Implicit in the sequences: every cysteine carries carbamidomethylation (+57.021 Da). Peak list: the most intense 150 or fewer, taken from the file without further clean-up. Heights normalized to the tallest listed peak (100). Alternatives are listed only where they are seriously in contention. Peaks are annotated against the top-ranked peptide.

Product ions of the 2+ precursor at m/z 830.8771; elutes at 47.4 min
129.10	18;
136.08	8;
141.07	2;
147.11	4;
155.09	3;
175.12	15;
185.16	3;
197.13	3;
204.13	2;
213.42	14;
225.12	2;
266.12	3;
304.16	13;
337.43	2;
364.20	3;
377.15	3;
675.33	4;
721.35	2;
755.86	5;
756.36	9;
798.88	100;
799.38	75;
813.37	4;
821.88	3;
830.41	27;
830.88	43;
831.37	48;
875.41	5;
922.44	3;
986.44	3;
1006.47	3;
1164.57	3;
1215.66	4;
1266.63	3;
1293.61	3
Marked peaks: 798.88 parent-CH4SO++, 799.38 parent-CH4SO++ isotope, 830.88 parent++, 175.12 y1, 304.16 y2, 875.41 y7, 675.33 y5, 986.44 b8, 197.13 a2, 364.20 b3-NH3, 821.88 parent-H2O++, 225.12 b2
Peptide: (pyro)-QLREM(ox)EAELEEER [0.90]
Modifications: cyclisation to pyroglutamate on the N-terminus and oxidation on M5; Molecular formula: C67H109N19O28S; Calculated mass: 1659.7410 Da; Error: -0.8 ppm; Explained intensity: 61%; Cleavages seen: 5 of 12; Source protein: Myosin motor domain-containing protein (DPMN_026642, A0A9D4RDQ0); Location: 1490-1502

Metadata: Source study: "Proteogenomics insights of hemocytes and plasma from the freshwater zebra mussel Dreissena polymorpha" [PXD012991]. Material from Dreissena polymorpha was analysed. Proteins were proteolysed with trypsin. Measured on Q Exactive.